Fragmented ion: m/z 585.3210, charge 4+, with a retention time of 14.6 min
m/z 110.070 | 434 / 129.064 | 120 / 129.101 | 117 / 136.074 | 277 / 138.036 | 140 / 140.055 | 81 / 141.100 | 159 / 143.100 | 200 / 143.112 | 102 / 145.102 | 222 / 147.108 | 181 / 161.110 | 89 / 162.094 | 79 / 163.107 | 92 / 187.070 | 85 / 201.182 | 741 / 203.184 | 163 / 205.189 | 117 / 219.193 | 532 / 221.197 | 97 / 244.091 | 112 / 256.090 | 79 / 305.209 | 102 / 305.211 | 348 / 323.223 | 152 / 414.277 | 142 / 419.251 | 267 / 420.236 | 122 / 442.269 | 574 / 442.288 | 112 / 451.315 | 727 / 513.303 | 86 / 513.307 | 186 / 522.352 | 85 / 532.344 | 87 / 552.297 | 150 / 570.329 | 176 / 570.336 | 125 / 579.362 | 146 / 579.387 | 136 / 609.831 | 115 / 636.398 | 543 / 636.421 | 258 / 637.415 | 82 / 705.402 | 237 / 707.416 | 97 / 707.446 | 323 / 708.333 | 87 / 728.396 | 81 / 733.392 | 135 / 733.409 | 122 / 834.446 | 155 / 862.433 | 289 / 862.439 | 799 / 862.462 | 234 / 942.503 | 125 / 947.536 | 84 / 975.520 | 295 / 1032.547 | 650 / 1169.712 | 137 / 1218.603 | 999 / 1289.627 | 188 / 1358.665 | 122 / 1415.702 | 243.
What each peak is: 451.315 (y1) | 522.352 (y2) | 579.387 (y3) | 636.398 (y4) | 707.446 (y5) | 442.269 (b1) | 513.307 (b2) | 570.329 (b3) | 733.392 (b4) | 862.439 (b5) | 975.520 (b6) | 1032.547 (b7) | 552.297 (b8++) | 1218.603 (b9) | 1289.627 (b10) | 609.831 (y11-NH3++) | 1358.665 (b11-H2O) | 1415.702 (b12-H2O) | 708.333 (b12-H2O++) | 414.277 (a1) | 705.402 (a4) | 187.070 (int AD) | 244.091 (int GAD) | 110.070 (immonium H) | 136.074 (immonium Y) | 305.211 (cleaved tag)
Interpretation: (+304.21)-HAGYELGADASGVVAGGAK(+304.21)
Estimated confidence: 0.99
Close rivals: -
Chemical formula: C88[13C]14H164N28[15N]2O32 | Monoisotopic mass: 2337.2538 Da | Mass error: +0.5 ppm | Share of listed intensity explained: 57% | Cleavages seen: 15 of 18 | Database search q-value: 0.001 | Species: Arachis hypogaea | Neutral mass: 2337.255 Da | Order not fixed by the main ion series: S11-V14

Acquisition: The sample derives from Arachis hypogaea. Sample conditions: run type: fraction series; material: shell; extract: high-pH reversed-phase peptide fraction; itraq channels: mixed treatment conditions. The protein sample was treated with trypsin for digestion. Mass spectrometer: TripleTOF 5600.